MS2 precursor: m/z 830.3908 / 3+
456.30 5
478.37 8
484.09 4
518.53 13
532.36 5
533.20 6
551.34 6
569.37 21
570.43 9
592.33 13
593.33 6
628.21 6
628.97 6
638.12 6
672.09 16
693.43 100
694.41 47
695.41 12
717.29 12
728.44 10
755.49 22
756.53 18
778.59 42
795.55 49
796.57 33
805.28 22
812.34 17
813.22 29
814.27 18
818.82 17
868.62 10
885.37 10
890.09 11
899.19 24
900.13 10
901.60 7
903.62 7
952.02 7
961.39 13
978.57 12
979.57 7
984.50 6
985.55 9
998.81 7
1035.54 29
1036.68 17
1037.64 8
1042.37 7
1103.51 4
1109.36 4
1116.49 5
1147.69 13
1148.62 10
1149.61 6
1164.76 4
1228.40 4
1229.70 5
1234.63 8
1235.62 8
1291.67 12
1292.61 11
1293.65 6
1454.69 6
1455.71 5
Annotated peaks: y_4 (478.37), y_5 (592.33), y_6 (693.43), y_9 (978.57), y_10 (1035.54), y_10^2 (518.53), y_13^2 (672.09), b_5 (456.30), b_6 (569.37), b_7 (755.49), b_10 (984.50), b_11 (1147.69), b_12 (1234.63), b_13 (1291.67), b_14 (1454.69), b_18^2 (899.19), y_18-H2O^2 (952.02), b_6-H2O (551.34), b_18-H2O^2 (890.09), y_18^2 or y_9-NH3 (961.39), b_6 isotope (570.43), y_5 isotope (593.33), y_6 isotope (694.41), y_9 isotope (979.57), y_10 isotope (1036.68), b_11 isotope (1148.62), b_12 isotope (1235.62), b_13 isotope (1292.61), b_14 isotope (1455.71)
Sequence: IPSASIWGN[Deamidated]GYSGYGN[Deamidated]GITNTTTR
Certainty: 0.90
Calculated monoisotopic mass: 2488.1506 Da
Explained intensity: 52%
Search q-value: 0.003
Protein's organism: Saccharomyces cerevisiae
Measured neutral mass: 2488.151 Da
Stretches of unproven order: I1-S5, G8-G10, N16-I18, T21-R24

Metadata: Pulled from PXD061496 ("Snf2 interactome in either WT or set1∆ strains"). The material is from Saccharomyces cerevisiae. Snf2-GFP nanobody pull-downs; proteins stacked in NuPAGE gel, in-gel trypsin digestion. Conditions of this sample: material: Snf2-GFP affinity purification; extract: GFP nanobody pull-down, in-gel trypsin digest. Digest: trypsin. Run on Orbitrap Fusion. Fragment tolerance: 0.5 m/z.